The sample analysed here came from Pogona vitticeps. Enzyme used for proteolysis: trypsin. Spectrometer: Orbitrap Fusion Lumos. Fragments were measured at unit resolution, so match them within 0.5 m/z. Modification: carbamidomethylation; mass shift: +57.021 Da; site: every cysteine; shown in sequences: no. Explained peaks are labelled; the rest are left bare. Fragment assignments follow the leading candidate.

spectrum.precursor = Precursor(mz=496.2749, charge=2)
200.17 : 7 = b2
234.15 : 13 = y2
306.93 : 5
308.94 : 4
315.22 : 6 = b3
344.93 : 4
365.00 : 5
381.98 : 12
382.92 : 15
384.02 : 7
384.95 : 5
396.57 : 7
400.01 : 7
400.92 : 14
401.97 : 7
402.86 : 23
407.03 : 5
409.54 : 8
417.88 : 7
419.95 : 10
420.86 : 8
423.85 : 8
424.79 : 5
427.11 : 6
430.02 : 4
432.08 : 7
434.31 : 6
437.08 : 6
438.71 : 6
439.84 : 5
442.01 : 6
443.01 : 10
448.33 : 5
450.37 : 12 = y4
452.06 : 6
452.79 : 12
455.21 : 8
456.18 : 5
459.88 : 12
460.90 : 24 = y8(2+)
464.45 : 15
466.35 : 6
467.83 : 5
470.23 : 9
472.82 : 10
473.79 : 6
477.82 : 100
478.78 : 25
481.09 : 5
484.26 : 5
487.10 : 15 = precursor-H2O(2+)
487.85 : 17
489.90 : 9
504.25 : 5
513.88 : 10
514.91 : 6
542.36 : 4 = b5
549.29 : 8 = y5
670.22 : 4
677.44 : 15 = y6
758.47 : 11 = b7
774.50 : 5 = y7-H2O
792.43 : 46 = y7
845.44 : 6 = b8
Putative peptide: AKDKVSESK, firm
Theoretical neutral mass: 990.5346 Da; Precursor mass error: +0.7 ppm; Bond coverage: 7 of 8; Measured neutral mass: 990.535 Da